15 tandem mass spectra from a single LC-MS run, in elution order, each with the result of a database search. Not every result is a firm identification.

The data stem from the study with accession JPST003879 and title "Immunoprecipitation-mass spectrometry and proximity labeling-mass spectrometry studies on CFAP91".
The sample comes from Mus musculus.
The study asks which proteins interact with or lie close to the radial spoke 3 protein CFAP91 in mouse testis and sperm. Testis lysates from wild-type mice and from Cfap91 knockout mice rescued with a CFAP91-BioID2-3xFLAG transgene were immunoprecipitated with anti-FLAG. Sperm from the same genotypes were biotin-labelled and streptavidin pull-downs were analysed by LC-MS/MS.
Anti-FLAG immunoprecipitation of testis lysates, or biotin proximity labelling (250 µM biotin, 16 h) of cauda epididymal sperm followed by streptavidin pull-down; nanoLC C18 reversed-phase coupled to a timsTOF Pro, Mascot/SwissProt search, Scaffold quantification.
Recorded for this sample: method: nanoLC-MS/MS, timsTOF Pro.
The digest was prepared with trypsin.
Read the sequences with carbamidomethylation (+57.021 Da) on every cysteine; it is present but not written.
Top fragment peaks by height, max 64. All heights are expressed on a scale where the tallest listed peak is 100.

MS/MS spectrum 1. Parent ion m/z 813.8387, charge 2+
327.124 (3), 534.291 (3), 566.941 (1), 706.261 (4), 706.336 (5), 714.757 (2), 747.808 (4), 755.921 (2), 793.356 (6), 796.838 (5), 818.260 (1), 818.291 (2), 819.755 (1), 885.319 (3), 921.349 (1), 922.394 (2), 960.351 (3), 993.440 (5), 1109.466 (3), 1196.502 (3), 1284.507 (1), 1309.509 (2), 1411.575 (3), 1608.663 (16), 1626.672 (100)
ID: NTESSDAESGDSKDGK
Assignment confidence: high
Identified fragments: 327.12 -> b3-H2O | 534.29 -> y5 | 706.34 -> y7 | 747.81 -> y15-H2O^2 | 793.36 -> y8 | 921.35 -> b9 | 922.39 -> y9 | 960.35 -> b10-H2O | 993.44 -> y10 | 1411.58 -> y14 | 1626.67 -> precursor

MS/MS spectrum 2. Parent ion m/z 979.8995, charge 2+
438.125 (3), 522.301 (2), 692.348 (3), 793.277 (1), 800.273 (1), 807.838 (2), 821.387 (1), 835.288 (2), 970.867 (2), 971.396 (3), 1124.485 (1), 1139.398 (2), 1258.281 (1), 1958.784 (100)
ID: DTESTDADSESEGDSTGKK
Assignment confidence: low
Identified fragments: 692.35 -> y7 | 821.39 -> y8 | 835.29 -> b8 | 971.40 -> precursor-NH3^2 | 1124.49 -> y11 | 1958.78 -> precursor

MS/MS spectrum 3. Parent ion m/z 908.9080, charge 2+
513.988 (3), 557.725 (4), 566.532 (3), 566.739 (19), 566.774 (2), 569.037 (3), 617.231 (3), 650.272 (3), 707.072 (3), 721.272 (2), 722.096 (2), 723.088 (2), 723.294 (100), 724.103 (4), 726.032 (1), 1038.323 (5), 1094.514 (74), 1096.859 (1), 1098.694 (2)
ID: no confident match

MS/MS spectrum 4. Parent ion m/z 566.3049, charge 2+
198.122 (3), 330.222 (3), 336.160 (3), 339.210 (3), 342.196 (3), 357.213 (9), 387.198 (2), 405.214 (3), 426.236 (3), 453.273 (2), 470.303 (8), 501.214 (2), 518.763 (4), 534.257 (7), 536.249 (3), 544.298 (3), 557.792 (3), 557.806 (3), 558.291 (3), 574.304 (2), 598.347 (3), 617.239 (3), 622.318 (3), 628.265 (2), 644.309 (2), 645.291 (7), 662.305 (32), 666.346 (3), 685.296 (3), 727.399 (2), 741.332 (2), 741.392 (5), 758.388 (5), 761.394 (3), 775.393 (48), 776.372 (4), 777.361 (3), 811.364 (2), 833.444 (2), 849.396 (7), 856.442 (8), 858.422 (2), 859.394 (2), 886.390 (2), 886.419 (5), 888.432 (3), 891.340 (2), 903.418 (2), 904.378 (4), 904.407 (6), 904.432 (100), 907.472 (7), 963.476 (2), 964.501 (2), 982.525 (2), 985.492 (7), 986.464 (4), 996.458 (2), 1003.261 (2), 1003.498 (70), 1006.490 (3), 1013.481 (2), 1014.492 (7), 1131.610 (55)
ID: KVELQEETR
Assignment confidence: very high
Identified fragments: 357.21 -> b3 | 387.20 -> y3-H2O | 405.21 -> y3 | 453.27 -> b4-NH3 | 470.30 -> b4 | 534.26 -> y4 | 557.79 -> precursor-NH3^2 | 558.29 -> precursor-NH3^2 iso1 | 598.35 -> b5 | 644.31 -> y5-H2O | 645.29 -> y5-NH3 | 662.31 -> y5 | 727.40 -> b6 | 775.39 -> y6 | 856.44 -> b7 | 886.42 -> y7-H2O | 904.43 -> y7 | 985.49 -> y8-H2O | 986.46 -> y8-NH3 | 1003.50 -> y8

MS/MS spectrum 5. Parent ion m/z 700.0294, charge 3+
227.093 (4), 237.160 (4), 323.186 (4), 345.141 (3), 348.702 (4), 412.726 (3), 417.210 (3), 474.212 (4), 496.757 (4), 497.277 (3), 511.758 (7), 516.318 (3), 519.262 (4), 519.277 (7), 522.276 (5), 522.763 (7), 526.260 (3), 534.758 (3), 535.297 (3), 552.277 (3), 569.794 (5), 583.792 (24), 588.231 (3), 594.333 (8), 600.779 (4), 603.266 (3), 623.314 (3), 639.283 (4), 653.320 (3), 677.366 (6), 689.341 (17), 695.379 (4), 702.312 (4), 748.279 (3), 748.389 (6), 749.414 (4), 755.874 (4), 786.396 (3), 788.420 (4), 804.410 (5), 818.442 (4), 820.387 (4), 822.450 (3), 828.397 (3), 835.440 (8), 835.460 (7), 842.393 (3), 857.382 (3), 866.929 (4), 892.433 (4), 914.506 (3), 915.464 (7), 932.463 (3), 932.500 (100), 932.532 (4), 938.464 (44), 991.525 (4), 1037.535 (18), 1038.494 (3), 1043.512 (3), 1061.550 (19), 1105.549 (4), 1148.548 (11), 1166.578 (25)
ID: KTHNLTQDVEPSTSTSKPK
Assignment confidence: high
Identified fragments: 345.14 -> internal TQD | 519.28 -> b9^2 | 522.28 -> y10-H2O^2 | 522.76 -> y10-NH3^2 | 583.79 -> b10^2 | 594.33 -> b5 | 623.31 -> b11-H2O^2 | 677.37 -> b6-H2O | 695.38 -> b6 | 820.39 -> b15^2 | 835.46 -> y8 | 915.46 -> y9-NH3 | 932.50 -> y9 | 938.46 -> b8 | 1037.54 -> b9 | 1061.55 -> y10 | 1166.58 -> b10

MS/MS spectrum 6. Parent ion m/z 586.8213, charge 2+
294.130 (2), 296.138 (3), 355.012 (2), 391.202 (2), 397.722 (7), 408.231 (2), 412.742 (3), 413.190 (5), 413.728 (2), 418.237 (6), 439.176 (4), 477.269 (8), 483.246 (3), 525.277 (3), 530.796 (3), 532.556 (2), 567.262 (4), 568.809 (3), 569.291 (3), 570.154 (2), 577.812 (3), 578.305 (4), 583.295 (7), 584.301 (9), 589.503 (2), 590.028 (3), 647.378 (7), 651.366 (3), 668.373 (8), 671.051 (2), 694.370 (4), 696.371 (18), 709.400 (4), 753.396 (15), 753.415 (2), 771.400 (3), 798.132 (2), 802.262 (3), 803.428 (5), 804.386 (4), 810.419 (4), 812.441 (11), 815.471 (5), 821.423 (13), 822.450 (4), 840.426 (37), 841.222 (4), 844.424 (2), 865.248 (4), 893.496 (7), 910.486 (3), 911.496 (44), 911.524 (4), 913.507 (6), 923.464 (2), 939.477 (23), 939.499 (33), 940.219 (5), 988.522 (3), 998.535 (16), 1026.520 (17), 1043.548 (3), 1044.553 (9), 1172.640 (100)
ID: NRSPAGLGSVSK
Assignment confidence: very high
Identified fragments: 408.23 -> y9^2 | 477.27 -> y5 | 577.81 -> precursor-H2O^2 | 578.31 -> precursor-NH3^2 | 583.30 -> b6 | 647.38 -> y7 | 696.37 -> b7 | 753.40 -> b8 | 815.47 -> y9 | 840.43 -> b9 | 939.50 -> b10 | 998.54 -> a11 | 1026.52 -> b11 | 1172.64 -> precursor

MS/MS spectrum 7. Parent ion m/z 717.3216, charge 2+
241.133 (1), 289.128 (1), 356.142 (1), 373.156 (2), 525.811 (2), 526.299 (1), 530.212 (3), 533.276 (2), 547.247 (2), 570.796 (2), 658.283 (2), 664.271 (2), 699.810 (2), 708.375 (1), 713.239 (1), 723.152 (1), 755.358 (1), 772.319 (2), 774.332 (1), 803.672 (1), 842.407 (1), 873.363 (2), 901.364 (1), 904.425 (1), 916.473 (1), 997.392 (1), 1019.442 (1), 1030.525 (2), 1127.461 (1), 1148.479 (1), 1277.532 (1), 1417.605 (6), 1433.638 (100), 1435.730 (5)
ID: REEDQNELNMR
Assignment confidence: high
Identified fragments: 289.13 -> y2-NH3 | 530.21 -> b4 | 533.28 -> y4 | 658.28 -> b5 | 772.32 -> b6 | 873.36 -> a7 | 901.36 -> b7 | 904.43 -> y7 | 1019.44 -> y8 | 1148.48 -> y9 | 1277.53 -> y10 | 1433.64 -> precursor

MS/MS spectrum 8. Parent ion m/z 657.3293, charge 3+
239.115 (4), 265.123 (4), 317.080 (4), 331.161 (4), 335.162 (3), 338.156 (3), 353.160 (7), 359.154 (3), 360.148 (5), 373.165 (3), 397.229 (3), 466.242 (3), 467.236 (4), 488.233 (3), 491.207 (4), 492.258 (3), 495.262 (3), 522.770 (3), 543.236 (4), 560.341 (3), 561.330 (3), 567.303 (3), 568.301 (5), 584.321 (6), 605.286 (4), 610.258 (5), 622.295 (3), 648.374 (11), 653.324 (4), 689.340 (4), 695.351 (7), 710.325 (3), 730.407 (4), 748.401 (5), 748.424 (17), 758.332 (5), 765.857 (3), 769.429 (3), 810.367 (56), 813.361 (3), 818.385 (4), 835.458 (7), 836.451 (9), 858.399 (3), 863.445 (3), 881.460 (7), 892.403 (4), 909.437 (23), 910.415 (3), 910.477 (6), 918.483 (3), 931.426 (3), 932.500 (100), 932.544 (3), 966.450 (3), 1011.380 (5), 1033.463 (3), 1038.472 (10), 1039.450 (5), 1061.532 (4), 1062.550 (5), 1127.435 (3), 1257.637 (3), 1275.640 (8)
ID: THNLTQDVEPSTSTSKPK
Assignment confidence: very high
Identified fragments: 239.12 -> b2 | 353.16 -> b3 | 466.24 -> b4 | 522.77 -> y10-NH3^2 | 560.34 -> y5 | 695.35 -> b6 | 730.41 -> y7-H2O | 748.42 -> y7 | 810.37 -> b7 | 835.46 -> y8 | 892.40 -> b8-NH3 | 909.44 -> b8 | 932.50 -> y9 | 1038.47 -> b9 | 1061.53 -> y10 | 1257.64 -> y12-H2O | 1275.64 -> y12

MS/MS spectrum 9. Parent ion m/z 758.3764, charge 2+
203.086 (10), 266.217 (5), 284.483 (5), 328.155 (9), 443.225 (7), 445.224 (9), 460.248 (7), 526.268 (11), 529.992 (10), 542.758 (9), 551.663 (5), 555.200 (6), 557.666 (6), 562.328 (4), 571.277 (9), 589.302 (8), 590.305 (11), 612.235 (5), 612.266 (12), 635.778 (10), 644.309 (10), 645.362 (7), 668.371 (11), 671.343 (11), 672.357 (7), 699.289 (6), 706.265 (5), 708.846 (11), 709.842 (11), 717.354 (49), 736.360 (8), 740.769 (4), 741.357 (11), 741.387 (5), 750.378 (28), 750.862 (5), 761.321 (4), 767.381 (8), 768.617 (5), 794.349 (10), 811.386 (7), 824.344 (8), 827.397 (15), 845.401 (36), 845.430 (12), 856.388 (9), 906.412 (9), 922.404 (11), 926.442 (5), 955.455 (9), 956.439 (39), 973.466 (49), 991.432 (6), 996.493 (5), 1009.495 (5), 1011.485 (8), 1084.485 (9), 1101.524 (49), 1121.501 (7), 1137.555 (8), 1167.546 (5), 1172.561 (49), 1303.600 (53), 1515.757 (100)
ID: VLMAQQQQEQNAK
Assignment confidence: very high
Identified fragments: 203.09 -> internal MA | 443.23 -> y4-NH3 | 460.25 -> y4 | 526.27 -> b5-NH3 | 542.76 -> y9-NH3^2 | 571.28 -> y5-H2O | 671.34 -> b6 | 708.85 -> y12^2 | 717.35 -> y6 | 827.40 -> y7-H2O | 845.40 -> y7 | 955.46 -> y8-H2O | 956.44 -> y8-NH3 | 973.47 -> y8 | 1084.49 -> y9-NH3 | 1101.52 -> y9 | 1167.55 -> b10-NH3 | 1172.56 -> y10 | 1303.60 -> y11 | 1515.76 -> precursor

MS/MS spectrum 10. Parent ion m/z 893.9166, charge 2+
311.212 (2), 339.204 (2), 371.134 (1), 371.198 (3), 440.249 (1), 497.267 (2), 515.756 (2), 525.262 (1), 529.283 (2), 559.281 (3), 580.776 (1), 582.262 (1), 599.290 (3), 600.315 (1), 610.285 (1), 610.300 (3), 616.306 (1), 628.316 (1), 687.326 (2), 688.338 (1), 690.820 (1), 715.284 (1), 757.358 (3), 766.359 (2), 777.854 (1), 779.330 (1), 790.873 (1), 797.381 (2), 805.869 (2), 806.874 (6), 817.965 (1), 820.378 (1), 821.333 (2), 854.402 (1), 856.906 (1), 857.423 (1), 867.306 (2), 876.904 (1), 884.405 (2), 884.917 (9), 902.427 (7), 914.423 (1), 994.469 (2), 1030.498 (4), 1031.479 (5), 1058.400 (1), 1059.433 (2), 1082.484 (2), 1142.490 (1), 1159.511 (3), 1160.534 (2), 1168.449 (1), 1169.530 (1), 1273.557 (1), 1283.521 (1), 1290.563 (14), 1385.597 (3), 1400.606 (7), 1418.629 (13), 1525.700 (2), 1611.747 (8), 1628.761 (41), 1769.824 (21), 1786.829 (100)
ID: GTPIQMEQSQQSTHSK
Assignment confidence: very high
Identified fragments: 371.20 -> y3 | 440.25 -> internal TPIQ | 497.27 -> b5 | 515.76 -> y9^2 | 559.28 -> y5 | 600.32 -> a6 | 610.30 -> b6-H2O | 628.32 -> b6 | 757.36 -> b7 | 766.36 -> y13^2 | 797.38 -> y7-H2O | 805.87 -> y14-H2O^2 | 856.91 -> y15-NH3^2 | 884.41 -> y8-H2O | 884.92 -> precursor-H2O^2 | 902.43 -> y8 | 1030.50 -> y9 | 1082.48 -> b10-H2O | 1142.49 -> y10-NH3 | 1159.51 -> y10 | 1273.56 -> y11-NH3 | 1290.56 -> y11 | 1400.61 -> y12-H2O | 1418.63 -> y12 | 1611.75 -> y14-NH3 | 1628.76 -> y14 | 1786.83 -> precursor

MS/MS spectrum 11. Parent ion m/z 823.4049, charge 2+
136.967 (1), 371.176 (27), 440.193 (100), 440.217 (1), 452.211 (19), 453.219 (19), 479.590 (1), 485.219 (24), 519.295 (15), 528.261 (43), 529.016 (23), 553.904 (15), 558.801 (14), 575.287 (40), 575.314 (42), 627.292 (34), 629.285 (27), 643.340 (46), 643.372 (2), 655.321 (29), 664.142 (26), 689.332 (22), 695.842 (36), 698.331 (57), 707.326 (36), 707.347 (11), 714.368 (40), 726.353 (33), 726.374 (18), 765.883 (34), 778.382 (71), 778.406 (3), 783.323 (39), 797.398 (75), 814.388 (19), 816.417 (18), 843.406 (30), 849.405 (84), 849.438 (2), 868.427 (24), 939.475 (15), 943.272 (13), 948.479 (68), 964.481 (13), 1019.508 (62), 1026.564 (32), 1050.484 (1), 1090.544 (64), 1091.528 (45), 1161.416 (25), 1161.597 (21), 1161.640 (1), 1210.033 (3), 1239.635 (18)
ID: AAGGPMAAAVAAPSAGM[Oxidation]TK
Assignment confidence: high
Identified fragments: 371.18 -> internal PMAA | 452.21 -> y4 | 485.22 -> b6 | 627.29 -> b8 | 643.34 -> y7-CH4SO | 689.33 -> y7-H2O | 698.33 -> b9 | 707.35 -> y7 | 778.38 -> y8 | 797.40 -> b10 | 814.39 -> precursor-H2O^2 | 849.41 -> y9 | 868.43 -> b11 | 939.48 -> b12 | 948.48 -> y10 | 1019.51 -> y11 | 1026.56 -> y12-CH4SO | 1090.54 -> y12 | 1161.60 -> y13

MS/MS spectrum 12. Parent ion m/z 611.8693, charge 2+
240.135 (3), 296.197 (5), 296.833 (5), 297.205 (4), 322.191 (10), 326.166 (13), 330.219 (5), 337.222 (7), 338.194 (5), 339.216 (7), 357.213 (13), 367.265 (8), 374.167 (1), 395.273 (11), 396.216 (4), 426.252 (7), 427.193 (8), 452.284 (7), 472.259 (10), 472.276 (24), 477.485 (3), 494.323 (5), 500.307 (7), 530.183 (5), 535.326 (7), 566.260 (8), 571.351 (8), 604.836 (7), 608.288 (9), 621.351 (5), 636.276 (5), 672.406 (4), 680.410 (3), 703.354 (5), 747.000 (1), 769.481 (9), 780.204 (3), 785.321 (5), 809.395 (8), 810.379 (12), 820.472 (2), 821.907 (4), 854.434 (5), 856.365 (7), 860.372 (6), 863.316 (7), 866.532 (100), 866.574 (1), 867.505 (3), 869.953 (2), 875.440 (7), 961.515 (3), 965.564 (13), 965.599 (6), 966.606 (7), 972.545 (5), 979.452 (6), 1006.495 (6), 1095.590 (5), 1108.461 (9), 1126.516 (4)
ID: EKVPVVVPEVK
Assignment confidence: very high
Identified fragments: 240.14 -> b2-H2O | 296.20 -> internal VPV | 357.21 -> b3 | 472.28 -> y4 | 535.33 -> b5-H2O | 769.48 -> y7 | 866.53 -> y8 | 965.60 -> y9 | 966.61 -> y9 iso1

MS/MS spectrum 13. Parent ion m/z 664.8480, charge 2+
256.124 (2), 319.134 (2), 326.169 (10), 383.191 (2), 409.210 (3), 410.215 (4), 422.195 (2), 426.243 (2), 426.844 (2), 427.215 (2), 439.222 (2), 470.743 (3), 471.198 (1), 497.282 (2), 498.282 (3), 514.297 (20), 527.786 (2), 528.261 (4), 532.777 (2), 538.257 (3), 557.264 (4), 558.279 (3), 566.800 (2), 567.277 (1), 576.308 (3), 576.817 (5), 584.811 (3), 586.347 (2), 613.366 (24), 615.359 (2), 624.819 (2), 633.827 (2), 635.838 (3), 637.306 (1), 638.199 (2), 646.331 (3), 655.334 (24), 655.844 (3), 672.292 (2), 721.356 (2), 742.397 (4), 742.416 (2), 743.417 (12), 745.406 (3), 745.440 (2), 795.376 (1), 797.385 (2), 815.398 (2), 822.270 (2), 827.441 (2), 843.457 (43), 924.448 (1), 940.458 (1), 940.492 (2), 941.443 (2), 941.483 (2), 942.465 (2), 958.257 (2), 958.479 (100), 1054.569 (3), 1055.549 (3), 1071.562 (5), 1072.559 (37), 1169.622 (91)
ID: no reliable match

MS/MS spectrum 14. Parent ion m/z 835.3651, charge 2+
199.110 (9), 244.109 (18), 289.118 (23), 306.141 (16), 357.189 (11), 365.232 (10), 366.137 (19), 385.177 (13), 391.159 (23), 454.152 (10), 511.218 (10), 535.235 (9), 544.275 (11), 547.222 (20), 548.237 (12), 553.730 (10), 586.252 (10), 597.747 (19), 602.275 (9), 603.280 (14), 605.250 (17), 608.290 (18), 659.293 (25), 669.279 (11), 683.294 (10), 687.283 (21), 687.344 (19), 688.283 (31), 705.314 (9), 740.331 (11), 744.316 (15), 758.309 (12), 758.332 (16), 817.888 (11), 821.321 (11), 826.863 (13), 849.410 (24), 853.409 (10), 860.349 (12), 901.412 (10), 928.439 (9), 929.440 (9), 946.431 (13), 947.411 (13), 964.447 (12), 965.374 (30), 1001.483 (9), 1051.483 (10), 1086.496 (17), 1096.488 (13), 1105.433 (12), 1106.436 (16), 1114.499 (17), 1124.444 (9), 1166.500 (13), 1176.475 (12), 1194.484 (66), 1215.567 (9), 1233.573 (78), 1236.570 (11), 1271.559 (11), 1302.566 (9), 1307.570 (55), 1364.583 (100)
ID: none found

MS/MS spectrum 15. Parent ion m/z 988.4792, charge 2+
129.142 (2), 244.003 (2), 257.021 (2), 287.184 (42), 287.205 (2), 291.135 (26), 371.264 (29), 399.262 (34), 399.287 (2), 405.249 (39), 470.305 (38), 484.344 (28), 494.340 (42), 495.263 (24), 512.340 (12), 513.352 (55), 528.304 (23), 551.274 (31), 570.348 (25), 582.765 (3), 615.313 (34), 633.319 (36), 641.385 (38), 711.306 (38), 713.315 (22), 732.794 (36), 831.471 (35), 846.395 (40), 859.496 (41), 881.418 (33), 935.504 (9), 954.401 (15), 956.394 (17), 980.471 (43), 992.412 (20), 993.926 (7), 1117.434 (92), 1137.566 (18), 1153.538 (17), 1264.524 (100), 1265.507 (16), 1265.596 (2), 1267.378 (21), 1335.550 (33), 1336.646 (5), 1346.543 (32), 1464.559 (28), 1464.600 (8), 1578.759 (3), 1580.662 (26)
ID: TLALLEAFYDQCSSTTR
Assignment confidence: very high
Identified fragments: 371.26 -> a4 | 399.26 -> b4 | 484.34 -> a5 | 494.34 -> b5-H2O | 512.34 -> b5 | 551.27 -> y5 | 641.39 -> b6 | 711.31 -> y6 | 732.79 -> y12^2 | 859.50 -> b8 | 881.42 -> y15^2 | 954.40 -> y8 | 1137.57 -> b10 | 1264.52 -> y10 | 1335.55 -> y11 | 1464.60 -> y12